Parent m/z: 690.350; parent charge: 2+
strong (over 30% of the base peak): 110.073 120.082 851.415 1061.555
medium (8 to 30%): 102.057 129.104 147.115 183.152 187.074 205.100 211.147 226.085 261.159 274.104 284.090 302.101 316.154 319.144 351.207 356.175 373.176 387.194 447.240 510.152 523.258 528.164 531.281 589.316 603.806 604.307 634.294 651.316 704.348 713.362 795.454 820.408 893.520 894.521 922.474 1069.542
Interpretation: FGNPIFDAAWNK
Confidence: near certain
Monoisotopic mass: 1378.6670 Da; Explained intensity: 41%; Backbone bonds with an ion: 8 of 11; Observed mass: 1378.685 Da; Stretches of unproven order: F1-G2, P4-I5
Fragment ions:
y1 147.12
y2 261.16
y3 447.24
y5 589.32
y6 704.35
y7 851.42
y9 1061.56
y9++ 531.28
b2 205.10
b3 319.14
y1-H2O 129.10
Imm-F 120.08
Another precursor seems to contribute: ENGEDVFAHFSAIQGDGFK (3+), giving y3 351.21, y5 523.26, y6 651.32, y9 922.47, y10 1069.54

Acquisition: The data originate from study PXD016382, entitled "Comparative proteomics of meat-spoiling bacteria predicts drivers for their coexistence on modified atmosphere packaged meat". Experimental condition: material: bacterial cells; medium: meat simulation medium; time: exponential growth phase. Proteolysis was carried out with trypsin. These are HCD spectra acquired on Q Exactive HF-X.